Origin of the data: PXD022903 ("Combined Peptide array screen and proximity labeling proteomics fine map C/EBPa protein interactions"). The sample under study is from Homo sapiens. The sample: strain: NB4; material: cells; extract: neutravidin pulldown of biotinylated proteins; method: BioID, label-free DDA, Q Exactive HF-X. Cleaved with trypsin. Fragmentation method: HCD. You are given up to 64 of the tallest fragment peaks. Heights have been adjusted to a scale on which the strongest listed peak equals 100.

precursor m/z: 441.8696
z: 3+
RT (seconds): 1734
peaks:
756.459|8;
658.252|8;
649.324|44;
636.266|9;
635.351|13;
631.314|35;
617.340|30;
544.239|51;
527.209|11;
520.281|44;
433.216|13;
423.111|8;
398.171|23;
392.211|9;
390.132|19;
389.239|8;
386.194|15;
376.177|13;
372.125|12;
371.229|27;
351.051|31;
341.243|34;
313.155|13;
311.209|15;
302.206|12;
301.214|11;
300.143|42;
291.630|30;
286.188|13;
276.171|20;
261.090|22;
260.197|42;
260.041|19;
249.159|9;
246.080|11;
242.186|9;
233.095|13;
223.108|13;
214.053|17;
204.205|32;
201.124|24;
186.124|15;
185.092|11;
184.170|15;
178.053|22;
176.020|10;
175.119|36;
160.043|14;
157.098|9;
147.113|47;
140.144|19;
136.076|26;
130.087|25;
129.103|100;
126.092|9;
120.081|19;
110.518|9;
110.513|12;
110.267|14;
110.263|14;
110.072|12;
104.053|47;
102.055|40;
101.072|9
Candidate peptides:
1) GKENDMEMEIK	0.99
Modifications: none; Mass error: +1.8 ppm; Explained intensity: 43%; Backbone bonds with an ion: 7 of 10; Taxon: Homo sapiens; Precursor neutral mass: 1322.587 Da; Order not shown by the fragments: G1-K2, E3-D5
Ion assignments: 102.055 is imm. E | 104.053 is imm. M | 129.103 is y1-H2O | 130.087 is y1-NH3 | 147.113 is y1 | 186.124 is b2 | 242.186 is y2-H2O | 260.197 is y2 | 371.229 is y3-H2O | 372.125 is int(EME-H2O) | 389.239 is y3 | 390.132 is int(EME) | 520.281 is y4 | 527.209 is b5-NH3 | 544.239 is b5 | 631.314 is y5-H2O | 649.324 is y5 | 658.252 is b6-NH3